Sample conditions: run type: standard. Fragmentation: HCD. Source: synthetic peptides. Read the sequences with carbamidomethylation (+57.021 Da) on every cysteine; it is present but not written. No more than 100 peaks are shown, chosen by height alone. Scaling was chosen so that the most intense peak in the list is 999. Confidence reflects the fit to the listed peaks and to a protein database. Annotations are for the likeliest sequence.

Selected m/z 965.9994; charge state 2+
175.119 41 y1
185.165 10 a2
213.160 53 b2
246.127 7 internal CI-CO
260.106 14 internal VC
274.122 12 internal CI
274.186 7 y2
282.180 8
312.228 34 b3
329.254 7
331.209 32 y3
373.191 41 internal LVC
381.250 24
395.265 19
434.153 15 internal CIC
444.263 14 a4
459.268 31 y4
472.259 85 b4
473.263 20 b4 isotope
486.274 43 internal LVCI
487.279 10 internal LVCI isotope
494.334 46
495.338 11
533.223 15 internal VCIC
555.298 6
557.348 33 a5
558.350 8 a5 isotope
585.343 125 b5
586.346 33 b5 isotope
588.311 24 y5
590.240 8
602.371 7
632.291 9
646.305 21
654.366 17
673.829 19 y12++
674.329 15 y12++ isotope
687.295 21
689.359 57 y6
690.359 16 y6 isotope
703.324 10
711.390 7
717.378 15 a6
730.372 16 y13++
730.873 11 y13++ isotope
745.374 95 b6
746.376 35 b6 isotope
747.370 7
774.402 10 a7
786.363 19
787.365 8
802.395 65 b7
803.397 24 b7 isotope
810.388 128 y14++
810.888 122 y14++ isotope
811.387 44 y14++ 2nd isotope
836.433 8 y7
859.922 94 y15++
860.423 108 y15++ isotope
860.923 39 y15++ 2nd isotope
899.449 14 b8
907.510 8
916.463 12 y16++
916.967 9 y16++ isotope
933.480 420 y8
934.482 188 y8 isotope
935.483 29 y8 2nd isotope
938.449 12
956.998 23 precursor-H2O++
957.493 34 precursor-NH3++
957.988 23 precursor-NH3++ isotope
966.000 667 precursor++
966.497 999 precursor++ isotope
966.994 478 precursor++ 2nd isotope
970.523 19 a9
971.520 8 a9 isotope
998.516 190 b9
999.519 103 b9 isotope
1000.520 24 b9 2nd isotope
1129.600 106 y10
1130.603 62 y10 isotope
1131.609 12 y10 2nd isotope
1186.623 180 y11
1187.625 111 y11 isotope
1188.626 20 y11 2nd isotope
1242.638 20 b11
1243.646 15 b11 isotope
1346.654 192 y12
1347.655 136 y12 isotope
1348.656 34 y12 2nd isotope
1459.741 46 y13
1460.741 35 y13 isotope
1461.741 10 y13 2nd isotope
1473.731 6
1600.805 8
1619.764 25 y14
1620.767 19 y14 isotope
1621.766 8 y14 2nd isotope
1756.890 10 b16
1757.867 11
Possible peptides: {"VLVCICGPVPFTEQGVR": "99%"}
Calculated monoisotopic mass: 1929.9805 Da
Precursor mass error: +2.0 ppm
Intensity explained: 95%
Measured neutral mass: 1929.984 Da